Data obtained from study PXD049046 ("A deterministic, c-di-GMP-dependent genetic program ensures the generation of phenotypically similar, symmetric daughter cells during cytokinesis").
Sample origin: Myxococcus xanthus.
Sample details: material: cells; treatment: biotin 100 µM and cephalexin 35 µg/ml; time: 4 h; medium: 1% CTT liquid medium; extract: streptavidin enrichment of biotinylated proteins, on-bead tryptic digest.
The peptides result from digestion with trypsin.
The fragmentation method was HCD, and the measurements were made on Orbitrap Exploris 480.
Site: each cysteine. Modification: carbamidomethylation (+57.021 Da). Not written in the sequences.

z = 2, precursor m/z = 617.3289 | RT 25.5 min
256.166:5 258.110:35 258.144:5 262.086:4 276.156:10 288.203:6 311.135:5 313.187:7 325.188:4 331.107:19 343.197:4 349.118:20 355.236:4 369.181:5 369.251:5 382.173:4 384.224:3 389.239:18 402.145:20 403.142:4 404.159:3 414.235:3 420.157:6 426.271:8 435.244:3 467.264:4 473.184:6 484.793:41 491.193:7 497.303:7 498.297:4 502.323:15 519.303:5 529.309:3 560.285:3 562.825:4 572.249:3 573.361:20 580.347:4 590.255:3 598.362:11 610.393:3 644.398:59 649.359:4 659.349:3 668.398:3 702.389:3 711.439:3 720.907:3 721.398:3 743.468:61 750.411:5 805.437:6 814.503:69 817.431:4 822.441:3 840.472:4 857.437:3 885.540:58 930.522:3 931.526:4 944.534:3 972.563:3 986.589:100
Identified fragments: y2 +EK = 276.156, y3 +L = 389.239, y4 +L = 502.323, y5 +A = 573.361, y6 +A = 644.398, y7 +V = 743.468, y8 +A = 814.503, y9 +A = 885.540, y10 +T = 986.589, b3 +SCT = 349.118, b4 +A = 420.157, b5 +A = 491.193, b6 +V = 590.255, y2-H2O = 258.144, y10-H2O++ = 484.793, b3-H2O = 331.107, b4-H2O = 402.145, b5-H2O = 473.184, b6-H2O = 572.249, int. AAL = 256.166, int. CT = 262.086, int. AAVA = 313.187, int. TAAV = 343.197, int. VAAL = 355.236, int. AALL = 369.251, int. CTAA = 404.159
Best match: SCTAAVAALLEK (prob. 99%)
Modifications: only the fixed ones
Molecular formula: C52H92N14O18S
Calculated monoisotopic mass: 1232.6435 Da
Precursor error: -0.2 ppm
Intensity explained: 75%
Bonds covered: 9 of 11
Species: Myxococcus xanthus
Measured neutral mass: 1232.643 Da
Residues whose order the peaks leave open: S1-C2, E11-K12